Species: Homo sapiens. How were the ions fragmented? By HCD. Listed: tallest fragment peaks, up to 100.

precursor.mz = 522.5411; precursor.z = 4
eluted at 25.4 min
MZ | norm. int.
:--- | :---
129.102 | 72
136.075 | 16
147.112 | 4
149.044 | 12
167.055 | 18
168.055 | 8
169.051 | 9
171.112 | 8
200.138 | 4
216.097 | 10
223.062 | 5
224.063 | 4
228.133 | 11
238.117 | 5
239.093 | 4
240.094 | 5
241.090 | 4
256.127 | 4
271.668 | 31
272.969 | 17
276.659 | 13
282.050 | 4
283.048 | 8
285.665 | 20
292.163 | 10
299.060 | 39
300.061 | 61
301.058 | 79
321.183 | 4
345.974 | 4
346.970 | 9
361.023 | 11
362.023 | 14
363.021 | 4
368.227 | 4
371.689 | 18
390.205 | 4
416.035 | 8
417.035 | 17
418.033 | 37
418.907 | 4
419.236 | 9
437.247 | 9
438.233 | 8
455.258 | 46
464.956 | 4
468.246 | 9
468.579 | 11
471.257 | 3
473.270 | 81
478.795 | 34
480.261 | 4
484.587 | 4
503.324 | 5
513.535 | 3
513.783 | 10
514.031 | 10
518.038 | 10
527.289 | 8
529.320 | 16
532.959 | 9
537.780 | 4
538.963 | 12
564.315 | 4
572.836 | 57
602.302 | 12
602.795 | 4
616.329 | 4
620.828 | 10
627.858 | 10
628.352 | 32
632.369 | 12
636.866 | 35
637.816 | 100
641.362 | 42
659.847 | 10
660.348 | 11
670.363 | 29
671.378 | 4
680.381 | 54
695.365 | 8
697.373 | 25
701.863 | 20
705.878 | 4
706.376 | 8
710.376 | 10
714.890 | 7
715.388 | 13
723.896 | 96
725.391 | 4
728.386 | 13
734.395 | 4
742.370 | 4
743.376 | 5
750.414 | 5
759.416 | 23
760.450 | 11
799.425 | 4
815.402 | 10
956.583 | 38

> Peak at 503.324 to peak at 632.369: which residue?
Gap: 129.045 | Match: glutamate (E) | Residue mass: 129.043

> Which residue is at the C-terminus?
K, lysine.

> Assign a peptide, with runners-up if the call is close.
KVASSPASSQSTPVKETVRK, high

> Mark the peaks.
{"y(1)+": 147.11, "y(4)+": 503.32, "y(5)+": 632.37, "y(8)+": 956.58, "y(8)++": 478.80, "y(9)++": 529.32, "y(10)++": 572.84, "y(11)++": 636.87, "y(12)++": 680.38, "y(13)++": 723.90, "y(14)++": 759.42, "y(15)+++": 538.96, "b(5)+": 473.27, "b(6)++": 285.67, "b(7)+": 641.36, "b(7)++": 321.18, "b(8)+": 728.39, "y(1)-H2O+": 129.10, "y(11)-H2O++": 627.86, "y(11)-NH3++": 628.35, "y(12)-H2O++": 671.38, "y(13)-H2O++": 714.89, "y(13)-NH3++": 715.39, "y(14)-H2O++": 750.41, "y(15)-NH3++": 799.43, "b(4)-H2O+": 368.23, "b(5)-H2O+": 455.26, "b(5)-H2O++": 228.13, "b(6)-H2O++": 276.66, "b(8)-H2O+": 710.38, "prec-H2O++++": 518.04, "int(VA)": 171.11, "int(SQ)": 216.10, "int(SPA-H2O)": 238.12, "int(SPA)": 256.13}

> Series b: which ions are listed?
b5, b6, b7 and b8.